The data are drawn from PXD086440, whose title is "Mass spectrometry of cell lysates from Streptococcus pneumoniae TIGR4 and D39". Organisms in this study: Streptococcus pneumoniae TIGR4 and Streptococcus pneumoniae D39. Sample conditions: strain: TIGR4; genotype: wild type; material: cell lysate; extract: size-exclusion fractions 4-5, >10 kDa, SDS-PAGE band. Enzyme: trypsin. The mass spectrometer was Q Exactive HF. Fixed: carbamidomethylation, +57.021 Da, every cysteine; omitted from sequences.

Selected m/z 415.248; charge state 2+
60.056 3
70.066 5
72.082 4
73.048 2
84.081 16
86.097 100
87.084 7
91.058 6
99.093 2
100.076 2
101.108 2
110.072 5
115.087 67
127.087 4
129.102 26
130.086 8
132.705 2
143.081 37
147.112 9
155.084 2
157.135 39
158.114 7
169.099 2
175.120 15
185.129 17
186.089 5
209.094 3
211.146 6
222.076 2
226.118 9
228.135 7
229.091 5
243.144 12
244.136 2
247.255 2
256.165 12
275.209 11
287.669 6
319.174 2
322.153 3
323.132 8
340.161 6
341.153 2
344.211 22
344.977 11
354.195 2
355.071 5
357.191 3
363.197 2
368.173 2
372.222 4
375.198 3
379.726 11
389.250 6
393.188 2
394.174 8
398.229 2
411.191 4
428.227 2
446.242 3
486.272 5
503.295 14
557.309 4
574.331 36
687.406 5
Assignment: AALANNKK
Estimated probability: 0.99
Calculated mass: 828.4818 Da; Share of listed intensity explained: 75%; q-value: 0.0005; Protein match: UPF0154 protein SPD_1662 (SPD_1662, Q04IS6); Protein positions: 73-80; Protein's organism: Streptococcus pneumoniae; Neutral mass: 828.481 Da; Residues whose order the peaks leave open: none
Assignments: immonium K-NH3 84.081 | immonium L/I 86.097 | immonium K 101.108 | a2 115.087 | y1-H2O 129.102 | y1-NH3 130.086 | b2 143.081 | y1 147.112 | int. AL-CO 157.135 | int. AL 185.129 | int. AN 186.089 | int. NN 229.091 | int. NK 243.144 | b3 256.165 | y2 275.209 | y5++ 287.669 | y6++ 344.211 | int. NNK 357.191 | y3-NH3 372.222 | y7++ 379.726 | y3 389.250 | int. ANNK 428.227 | y4-NH3 486.272 | y4 503.295 | y5-NH3 557.309 | y5 574.331 | y6 687.406